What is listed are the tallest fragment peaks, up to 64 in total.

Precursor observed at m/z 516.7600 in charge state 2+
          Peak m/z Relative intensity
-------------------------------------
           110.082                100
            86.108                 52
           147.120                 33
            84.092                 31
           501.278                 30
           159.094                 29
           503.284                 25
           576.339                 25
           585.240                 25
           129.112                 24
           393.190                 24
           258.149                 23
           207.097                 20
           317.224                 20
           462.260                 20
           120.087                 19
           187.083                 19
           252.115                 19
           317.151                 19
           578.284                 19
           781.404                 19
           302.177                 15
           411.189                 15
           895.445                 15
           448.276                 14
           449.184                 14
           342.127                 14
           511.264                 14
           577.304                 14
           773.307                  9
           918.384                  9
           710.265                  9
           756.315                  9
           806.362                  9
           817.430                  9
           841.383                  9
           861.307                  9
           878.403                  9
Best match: HNGFEMGLK
Match probability: 90%
Mods: none | Calculated monoisotopic mass: 1031.4859 Da | Precursor error: +19.0 ppm | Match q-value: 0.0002 | Observed mass: 1031.505 Da | Order taken from the database: G3-F4, L8-K9
Matched peaks:
317.224 y3
577.304 y5
781.404 y7
895.445 y8
252.115 b2
585.240 b5
773.307 b7
878.403 y8-17

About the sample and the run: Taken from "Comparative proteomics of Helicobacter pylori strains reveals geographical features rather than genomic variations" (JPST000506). Conditions of this sample: organism: Helicobacter pylori. For digestion, trypsin was used.